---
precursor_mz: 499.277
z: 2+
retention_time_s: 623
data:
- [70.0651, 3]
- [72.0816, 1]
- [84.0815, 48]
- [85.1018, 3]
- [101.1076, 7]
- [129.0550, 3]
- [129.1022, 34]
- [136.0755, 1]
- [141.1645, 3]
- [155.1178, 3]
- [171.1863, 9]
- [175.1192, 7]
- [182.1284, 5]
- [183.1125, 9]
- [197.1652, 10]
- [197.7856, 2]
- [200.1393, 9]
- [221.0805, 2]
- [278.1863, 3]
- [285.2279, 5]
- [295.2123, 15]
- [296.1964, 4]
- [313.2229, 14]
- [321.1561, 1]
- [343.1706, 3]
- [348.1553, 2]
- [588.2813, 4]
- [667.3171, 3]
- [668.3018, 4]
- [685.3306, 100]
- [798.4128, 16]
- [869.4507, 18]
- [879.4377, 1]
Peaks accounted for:
mz,ion
175.1192,y1 +R
588.2813,y4 +SYY
685.3306,y5 +P
343.1706,y5++
798.4128,y6 +I
869.4507,y7 +A
200.1393,b2 +KA
313.2229,b3 +I
321.1561,y2-NH3
667.3171,y5-H2O
668.3018,y5-NH3
182.1284,b2-H2O
183.1125,b2-NH3
295.2123,b3-H2O
296.1964,b3-NH3
101.1076,a1
285.2279,a3
348.1553,internal PSY
70.0651,immonium P
84.0815,immonium K-NH3
136.0755,immonium Y
Possible sequences: {"KAIPSYYR": 0.99}
PTMs: none
Monoisotopic mass: 996.5393 Da
Share of listed intensity explained: 79%
Bonds covered: 5 of 7
Protein's organism: Sordaria macrospora
Neutral mass: 996.539 Da

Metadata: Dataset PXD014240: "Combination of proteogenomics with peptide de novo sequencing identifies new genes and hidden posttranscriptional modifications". Organism(s): Sordaria macrospora. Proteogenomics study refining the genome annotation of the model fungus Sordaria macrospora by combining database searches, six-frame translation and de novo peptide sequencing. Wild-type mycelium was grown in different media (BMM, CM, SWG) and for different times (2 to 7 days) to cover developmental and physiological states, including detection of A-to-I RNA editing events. Recorded for this sample: strain: R19027 (wild type); genotype: wild type; genome: PRJNA391581; material: mycelium; time: 7 days; medium: BMM liquid medium; method: trypsin digestion, pH 8. The peptides result from digestion with trypsin.